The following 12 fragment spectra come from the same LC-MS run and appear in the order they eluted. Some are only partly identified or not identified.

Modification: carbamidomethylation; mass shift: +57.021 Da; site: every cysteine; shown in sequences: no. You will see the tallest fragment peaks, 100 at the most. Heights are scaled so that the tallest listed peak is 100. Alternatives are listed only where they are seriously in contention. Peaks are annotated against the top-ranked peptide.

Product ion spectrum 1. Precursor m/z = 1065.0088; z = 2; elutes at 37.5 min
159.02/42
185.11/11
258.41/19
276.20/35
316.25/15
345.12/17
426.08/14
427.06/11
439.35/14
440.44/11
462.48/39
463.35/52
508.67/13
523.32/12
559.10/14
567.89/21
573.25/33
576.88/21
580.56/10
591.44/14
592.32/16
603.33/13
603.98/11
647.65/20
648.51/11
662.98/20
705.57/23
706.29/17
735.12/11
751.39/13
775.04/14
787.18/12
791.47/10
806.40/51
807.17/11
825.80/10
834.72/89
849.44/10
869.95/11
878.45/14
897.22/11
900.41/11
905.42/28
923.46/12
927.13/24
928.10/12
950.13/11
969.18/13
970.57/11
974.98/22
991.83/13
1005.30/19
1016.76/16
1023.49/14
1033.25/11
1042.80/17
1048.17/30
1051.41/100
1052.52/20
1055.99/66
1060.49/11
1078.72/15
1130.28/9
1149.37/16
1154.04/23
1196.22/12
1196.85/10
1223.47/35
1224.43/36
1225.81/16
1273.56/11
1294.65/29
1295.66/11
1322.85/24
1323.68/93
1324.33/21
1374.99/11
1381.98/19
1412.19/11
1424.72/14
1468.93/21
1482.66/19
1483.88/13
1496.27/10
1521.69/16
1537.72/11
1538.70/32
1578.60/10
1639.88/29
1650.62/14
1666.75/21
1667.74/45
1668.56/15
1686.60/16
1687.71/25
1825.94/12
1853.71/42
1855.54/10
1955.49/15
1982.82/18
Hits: not identified

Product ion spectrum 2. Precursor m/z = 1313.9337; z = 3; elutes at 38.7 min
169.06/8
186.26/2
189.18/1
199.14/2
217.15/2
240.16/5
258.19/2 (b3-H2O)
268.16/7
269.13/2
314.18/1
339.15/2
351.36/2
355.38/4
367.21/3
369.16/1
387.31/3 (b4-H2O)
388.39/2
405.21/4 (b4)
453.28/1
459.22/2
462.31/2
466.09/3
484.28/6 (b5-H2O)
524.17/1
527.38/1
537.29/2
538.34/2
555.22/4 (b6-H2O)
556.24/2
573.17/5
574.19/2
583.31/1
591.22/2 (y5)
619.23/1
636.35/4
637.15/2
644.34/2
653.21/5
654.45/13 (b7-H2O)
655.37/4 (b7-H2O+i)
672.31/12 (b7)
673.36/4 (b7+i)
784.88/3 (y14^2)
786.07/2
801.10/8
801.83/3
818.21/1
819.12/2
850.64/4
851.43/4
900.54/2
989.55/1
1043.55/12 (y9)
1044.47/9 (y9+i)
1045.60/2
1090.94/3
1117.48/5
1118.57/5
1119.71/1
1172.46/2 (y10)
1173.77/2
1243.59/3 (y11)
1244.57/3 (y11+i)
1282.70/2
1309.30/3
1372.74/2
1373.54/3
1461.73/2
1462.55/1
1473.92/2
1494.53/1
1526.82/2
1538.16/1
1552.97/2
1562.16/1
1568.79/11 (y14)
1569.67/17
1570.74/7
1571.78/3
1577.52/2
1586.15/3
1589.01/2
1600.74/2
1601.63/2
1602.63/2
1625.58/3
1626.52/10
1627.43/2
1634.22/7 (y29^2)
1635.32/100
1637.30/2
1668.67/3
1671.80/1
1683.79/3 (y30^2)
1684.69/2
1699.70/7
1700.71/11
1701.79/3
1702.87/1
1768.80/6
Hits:
  STSEPAVPPEEAEPHTEPEEQVPVEAEPQNIEDEAK via the M+1 peak | fairly confident, 85%
  anything else | doubtful, 15%

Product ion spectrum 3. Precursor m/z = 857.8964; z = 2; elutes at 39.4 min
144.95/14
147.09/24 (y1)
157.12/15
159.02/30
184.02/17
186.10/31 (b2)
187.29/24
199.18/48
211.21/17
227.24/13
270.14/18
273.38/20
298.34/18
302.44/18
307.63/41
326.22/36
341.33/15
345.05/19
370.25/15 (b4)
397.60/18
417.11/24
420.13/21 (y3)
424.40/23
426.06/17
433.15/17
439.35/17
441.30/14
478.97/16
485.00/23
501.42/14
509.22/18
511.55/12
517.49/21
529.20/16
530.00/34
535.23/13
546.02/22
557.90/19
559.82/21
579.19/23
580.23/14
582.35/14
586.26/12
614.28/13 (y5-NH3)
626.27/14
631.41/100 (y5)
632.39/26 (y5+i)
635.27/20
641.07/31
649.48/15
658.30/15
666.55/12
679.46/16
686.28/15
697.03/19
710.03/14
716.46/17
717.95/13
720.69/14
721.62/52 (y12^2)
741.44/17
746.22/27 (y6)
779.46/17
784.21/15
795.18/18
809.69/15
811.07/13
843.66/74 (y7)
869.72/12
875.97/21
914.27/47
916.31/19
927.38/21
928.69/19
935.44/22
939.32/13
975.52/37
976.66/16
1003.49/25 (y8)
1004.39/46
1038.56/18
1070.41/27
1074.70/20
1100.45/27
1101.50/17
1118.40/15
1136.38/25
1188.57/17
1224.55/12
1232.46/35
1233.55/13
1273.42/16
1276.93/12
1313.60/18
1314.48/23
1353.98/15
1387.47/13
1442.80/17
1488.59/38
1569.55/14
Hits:
  GQSPLDLCPDPNLCK via the M+1 peak | tentative, 60%
  anything else | tentative, 40%

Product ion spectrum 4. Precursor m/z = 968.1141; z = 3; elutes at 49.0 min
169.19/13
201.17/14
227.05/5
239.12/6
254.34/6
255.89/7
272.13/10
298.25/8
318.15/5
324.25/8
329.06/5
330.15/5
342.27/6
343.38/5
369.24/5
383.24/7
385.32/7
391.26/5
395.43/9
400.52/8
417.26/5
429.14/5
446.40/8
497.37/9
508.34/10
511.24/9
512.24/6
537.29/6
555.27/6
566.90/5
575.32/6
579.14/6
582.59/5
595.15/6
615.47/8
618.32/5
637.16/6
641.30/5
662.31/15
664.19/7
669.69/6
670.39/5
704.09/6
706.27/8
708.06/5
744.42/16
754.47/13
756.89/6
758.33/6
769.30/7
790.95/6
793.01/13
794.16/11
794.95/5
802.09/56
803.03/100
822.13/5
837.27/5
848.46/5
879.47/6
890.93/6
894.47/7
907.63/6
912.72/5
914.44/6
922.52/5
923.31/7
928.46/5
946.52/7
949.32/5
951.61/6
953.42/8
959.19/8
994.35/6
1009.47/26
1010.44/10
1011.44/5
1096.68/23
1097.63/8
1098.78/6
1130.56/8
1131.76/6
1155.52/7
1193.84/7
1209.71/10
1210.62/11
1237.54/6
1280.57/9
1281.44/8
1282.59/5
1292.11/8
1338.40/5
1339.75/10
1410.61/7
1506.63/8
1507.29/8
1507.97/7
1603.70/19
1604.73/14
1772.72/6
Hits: none found

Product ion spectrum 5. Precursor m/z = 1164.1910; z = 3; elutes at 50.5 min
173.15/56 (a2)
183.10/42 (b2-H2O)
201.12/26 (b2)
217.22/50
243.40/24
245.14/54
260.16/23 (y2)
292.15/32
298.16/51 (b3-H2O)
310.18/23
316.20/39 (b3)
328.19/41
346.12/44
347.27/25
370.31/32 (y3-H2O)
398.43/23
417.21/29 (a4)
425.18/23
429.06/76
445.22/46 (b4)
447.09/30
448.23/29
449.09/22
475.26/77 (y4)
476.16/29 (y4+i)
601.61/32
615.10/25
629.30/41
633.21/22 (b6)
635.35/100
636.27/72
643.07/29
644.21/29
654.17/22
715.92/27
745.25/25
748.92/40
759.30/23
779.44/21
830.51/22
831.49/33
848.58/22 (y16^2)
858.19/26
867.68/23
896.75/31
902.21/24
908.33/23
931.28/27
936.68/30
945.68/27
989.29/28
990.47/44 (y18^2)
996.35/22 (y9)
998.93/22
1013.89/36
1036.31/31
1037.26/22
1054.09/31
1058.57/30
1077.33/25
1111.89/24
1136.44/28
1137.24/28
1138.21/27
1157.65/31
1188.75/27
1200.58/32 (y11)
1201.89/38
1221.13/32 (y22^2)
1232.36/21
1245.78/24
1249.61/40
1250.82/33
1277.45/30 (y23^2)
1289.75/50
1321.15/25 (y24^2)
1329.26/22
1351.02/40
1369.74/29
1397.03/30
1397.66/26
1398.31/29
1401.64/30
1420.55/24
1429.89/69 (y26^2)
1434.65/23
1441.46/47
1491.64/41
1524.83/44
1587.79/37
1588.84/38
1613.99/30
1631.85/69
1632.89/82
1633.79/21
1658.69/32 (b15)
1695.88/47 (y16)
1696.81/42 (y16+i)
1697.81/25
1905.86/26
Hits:
  VTDETSGCSLTCAQ(+0.98)FHPDGLIFGTGTM(+15.99)DSQIK | tentative, 50%
  VTDETSGCSLTCAQFHPDGLIFGTGTM(+15.99)DSQIK via the M+1 peak | doubtful, 25%
  VTDETSGCSLTCAQFHPDGLIFGTGTM(+15.99)DSQ(+0.98)IK | doubtful, 5%
  anything else | doubtful, 20%

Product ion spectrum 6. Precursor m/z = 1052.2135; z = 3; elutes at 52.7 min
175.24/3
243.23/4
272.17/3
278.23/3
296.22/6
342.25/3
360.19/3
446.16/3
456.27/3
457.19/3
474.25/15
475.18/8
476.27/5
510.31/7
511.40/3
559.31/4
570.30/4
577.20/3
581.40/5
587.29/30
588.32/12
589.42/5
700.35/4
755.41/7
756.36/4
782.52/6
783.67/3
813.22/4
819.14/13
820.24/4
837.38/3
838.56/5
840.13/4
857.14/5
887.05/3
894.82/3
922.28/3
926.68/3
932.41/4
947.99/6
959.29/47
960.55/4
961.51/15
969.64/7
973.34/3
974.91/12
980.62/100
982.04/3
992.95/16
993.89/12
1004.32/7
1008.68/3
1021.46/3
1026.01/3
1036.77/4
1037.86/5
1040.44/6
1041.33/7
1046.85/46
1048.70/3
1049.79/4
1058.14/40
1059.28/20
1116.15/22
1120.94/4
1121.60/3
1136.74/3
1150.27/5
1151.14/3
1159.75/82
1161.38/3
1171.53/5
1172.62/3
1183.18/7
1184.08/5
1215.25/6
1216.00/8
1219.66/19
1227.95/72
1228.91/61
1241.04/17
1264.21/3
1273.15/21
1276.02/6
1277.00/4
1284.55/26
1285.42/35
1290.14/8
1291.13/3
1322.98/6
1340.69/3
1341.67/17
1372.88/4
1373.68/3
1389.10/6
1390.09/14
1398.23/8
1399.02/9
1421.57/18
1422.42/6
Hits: unidentified

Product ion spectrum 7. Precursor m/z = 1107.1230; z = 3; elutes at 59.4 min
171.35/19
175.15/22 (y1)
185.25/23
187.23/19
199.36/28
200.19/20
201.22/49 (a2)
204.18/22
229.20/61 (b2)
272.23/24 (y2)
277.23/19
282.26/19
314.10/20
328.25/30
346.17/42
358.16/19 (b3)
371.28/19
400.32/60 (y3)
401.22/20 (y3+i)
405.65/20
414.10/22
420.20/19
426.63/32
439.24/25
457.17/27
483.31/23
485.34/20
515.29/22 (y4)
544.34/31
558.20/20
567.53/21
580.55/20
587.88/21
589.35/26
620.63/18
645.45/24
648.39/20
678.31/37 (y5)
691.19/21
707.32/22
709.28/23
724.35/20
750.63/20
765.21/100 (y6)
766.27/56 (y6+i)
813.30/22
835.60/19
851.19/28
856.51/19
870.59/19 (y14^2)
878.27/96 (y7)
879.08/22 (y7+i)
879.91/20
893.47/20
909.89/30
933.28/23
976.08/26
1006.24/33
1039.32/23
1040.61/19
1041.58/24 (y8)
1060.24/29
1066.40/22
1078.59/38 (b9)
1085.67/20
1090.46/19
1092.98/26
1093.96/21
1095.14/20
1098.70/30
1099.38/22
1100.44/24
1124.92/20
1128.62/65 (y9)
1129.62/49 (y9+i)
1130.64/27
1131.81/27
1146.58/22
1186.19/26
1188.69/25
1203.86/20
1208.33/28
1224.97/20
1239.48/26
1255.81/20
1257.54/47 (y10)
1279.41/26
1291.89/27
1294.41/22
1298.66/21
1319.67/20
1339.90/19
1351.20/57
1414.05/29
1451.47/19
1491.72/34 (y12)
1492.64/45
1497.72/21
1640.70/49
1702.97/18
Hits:
  VEETDMEDEFEQPTM(+15.99)SFESYLSYDQPR via the M+1 peak | leaning, 70%
  VEETDM(+15.99)EDEFEQPTMSFESYLSYDQPR via the M+1 peak | doubtful, 25%

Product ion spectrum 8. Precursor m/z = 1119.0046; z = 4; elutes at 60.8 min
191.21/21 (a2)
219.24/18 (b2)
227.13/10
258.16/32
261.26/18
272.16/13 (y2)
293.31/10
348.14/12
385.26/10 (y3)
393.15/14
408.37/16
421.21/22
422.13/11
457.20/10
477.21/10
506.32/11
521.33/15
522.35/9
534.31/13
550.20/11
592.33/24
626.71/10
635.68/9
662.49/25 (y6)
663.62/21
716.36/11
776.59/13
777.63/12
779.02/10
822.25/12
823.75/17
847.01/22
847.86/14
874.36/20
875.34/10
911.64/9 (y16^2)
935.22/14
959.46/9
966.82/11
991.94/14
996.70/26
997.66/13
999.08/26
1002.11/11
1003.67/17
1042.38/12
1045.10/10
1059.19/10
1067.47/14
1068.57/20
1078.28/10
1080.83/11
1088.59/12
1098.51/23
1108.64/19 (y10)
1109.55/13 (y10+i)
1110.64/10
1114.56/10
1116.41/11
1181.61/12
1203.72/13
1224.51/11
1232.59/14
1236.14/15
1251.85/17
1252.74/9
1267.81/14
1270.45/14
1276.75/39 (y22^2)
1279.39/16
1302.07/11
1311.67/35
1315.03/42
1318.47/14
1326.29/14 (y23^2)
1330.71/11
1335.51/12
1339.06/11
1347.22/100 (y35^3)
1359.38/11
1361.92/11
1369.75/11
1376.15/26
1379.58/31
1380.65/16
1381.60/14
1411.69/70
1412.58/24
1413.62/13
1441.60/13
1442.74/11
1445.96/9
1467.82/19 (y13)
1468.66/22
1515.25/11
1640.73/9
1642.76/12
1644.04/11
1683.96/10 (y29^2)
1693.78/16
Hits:
  FAESTEISELSHNFVMVN(+0.98)LEDEEEPKDEDFSPDGGYIPR | tentative, 60%
  FAESTEISELSHN(+0.98)FVMVNLEDEEEPKDEDFSPDGGYIPR | doubtful, 5%
  anything else | doubtful, 35%

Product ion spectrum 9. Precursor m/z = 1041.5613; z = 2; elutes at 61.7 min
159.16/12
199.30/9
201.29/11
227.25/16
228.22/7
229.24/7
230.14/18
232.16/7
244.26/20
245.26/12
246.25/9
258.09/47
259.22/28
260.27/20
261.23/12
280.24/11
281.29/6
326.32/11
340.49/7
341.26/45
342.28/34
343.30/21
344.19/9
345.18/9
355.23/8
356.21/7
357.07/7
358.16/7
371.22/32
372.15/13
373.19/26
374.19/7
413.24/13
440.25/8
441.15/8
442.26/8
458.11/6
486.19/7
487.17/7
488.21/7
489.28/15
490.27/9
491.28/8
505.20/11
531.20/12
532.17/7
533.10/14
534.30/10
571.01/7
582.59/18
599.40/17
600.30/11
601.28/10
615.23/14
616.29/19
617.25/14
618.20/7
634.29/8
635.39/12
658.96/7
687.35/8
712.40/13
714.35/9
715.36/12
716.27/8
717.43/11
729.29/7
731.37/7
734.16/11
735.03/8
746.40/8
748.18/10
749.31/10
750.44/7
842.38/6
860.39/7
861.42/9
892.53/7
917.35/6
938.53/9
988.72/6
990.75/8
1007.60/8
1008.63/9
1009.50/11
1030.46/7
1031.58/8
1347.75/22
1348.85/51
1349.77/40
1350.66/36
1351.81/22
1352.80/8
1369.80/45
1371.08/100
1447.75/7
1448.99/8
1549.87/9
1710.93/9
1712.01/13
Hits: unidentified

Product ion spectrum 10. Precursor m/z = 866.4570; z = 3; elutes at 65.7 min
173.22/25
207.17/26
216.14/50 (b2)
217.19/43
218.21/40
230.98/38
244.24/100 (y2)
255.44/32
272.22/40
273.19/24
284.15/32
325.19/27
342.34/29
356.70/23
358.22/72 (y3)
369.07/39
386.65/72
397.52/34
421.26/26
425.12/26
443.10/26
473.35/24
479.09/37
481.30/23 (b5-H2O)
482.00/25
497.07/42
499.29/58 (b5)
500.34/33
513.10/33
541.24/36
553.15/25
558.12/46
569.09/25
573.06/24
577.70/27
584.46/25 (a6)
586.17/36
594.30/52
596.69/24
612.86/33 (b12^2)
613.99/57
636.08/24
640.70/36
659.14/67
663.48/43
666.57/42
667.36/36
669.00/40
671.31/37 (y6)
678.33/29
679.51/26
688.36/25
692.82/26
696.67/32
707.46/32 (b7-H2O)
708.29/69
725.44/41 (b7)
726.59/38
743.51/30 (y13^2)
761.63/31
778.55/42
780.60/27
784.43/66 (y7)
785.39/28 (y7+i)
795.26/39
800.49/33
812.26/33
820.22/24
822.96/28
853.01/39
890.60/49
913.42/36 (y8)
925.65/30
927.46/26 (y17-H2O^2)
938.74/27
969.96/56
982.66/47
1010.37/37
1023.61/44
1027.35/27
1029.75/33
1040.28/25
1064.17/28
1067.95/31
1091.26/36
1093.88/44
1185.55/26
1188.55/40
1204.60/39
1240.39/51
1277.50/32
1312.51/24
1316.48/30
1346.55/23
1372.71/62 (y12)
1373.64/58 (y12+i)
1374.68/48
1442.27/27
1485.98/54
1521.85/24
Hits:
  NTGLLLLSEVALGQCNELLEANPK via the M+1 peak | leaning, 80%
  NTGLLLLSEVALGQCN(+0.98)ELLEANPK | doubtful, 5%
  anything else | doubtful, 15%

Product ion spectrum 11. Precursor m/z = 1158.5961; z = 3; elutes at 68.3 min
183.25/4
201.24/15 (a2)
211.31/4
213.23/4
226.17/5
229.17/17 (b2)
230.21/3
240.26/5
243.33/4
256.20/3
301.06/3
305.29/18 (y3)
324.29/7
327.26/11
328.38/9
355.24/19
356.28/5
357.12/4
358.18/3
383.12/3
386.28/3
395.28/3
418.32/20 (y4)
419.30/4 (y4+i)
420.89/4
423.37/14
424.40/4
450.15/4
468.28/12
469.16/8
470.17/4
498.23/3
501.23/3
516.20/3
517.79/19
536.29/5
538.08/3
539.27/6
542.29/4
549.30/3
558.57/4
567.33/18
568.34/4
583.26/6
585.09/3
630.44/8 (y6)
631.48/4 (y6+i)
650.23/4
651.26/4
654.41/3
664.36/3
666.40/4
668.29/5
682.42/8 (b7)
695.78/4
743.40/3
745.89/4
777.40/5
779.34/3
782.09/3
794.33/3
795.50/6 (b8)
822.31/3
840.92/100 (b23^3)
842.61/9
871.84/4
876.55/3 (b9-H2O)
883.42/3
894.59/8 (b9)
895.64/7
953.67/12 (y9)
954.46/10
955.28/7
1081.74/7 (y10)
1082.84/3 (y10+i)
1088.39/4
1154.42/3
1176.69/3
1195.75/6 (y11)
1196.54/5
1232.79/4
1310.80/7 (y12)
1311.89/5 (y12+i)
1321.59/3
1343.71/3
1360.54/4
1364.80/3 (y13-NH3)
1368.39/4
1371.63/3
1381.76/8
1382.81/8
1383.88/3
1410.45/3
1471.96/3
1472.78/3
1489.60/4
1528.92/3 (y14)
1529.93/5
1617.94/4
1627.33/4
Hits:
  DLVPTGVLVTNGDYDQEQFADNQIPLLVIGTK via the M+1 peak | tentative, 60%
  DLVPTGVLVTN(+0.98)GDYDQEQFADNQIPLLVIGTK | doubtful, 15%
  anything else | doubtful, 25%

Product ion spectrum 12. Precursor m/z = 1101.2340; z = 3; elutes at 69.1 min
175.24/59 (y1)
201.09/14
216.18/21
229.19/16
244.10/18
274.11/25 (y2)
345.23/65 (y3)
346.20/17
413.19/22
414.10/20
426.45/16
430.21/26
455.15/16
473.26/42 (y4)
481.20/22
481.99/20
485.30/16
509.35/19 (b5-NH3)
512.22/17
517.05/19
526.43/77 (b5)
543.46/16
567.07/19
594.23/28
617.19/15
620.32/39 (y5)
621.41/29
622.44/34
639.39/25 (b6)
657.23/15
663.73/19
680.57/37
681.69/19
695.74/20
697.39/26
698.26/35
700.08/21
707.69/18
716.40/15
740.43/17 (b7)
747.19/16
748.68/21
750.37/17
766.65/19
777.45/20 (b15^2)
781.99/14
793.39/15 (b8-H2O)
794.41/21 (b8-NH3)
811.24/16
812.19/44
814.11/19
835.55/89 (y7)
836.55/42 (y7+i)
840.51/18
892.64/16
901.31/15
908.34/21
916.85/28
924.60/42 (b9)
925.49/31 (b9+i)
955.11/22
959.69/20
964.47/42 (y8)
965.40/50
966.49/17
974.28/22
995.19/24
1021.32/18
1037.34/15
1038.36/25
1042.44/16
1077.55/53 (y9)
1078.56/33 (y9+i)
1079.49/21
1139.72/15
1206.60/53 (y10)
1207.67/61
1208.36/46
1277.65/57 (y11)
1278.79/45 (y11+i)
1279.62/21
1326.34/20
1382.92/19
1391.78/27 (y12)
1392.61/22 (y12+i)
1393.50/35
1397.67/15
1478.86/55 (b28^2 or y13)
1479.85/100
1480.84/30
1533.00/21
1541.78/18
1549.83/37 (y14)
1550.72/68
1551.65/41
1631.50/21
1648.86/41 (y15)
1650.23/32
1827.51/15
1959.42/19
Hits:
  LINNAITALLSQEGDVVASNAELESQFQAVR via the M+1 peak | tentative, 40%
  LINNAITALLSQEGDVVASN(+0.98)AELESQFQAVR | doubtful, 20%
  LINNAITALLSQ(+0.98)EGDVVASNAELESQFQAVR | doubtful, 20%
  anything else | doubtful, 20%

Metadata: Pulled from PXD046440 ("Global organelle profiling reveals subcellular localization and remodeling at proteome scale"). Organisms in this study: Homo sapiens and Human coronavirus OC43. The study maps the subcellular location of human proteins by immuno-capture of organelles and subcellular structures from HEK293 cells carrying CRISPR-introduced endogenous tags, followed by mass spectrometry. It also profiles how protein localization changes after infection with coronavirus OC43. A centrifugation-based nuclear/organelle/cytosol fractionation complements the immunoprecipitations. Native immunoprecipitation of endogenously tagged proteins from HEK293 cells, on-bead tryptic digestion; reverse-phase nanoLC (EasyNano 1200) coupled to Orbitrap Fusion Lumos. Conditions of this sample: strain: HEK293; material: cells. Peptides were generated by digestion with trypsin. The mass spectrometer used was Orbitrap Fusion Lumos, with HCD as the fragmentation method. Fragment m/z values are accurate only to about 0.5.